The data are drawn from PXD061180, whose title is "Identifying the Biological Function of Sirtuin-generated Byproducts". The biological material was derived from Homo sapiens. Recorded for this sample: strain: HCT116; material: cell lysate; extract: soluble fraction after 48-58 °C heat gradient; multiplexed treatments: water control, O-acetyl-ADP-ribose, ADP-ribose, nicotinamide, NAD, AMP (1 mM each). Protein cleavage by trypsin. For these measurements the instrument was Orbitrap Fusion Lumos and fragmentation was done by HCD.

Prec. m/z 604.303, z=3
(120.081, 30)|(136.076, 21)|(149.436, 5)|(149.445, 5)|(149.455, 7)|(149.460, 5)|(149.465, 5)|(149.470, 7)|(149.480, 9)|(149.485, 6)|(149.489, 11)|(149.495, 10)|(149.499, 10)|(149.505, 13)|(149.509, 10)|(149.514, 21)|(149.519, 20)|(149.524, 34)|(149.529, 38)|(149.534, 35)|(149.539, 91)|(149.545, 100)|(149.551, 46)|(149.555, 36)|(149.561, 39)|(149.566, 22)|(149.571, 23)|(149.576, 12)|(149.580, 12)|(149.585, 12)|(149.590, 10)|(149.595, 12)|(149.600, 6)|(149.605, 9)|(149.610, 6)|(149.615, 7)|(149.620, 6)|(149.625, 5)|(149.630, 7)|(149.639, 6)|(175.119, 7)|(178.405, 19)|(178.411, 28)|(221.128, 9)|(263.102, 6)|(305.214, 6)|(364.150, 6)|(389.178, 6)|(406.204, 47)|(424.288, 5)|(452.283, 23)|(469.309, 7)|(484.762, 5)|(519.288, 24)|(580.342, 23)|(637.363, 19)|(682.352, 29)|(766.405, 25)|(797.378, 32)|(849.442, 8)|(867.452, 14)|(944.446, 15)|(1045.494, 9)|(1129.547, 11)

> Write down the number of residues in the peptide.
It has 13 residues.

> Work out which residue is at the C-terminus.
Arginine (R)

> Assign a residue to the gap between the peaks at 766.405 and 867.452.
Subtraction gives 101.047, which matches the residue mass of threonine (T) (101.048).

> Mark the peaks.
m/z 175.119: y1+
m/z 406.204: y4+
m/z 519.288: y5+
m/z 682.352: y6+
m/z 797.378: y7+
m/z 944.446: y8+
m/z 1045.494: y9+
m/z 452.283: b1+
m/z 580.342: b2+
m/z 637.363: b3+
m/z 766.405: b4+
m/z 867.452: b5+
m/z 1129.547: b7+
m/z 389.178: y4-NH3+
m/z 849.442: b5-H2O+
m/z 424.288: a1+
m/z 364.150: int. TFD
m/z 120.081: imm F
m/z 136.076: imm Y
m/z 305.214: whole tag

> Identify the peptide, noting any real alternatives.
  [+304.2071]-FQGETFDYIGSSR (99%)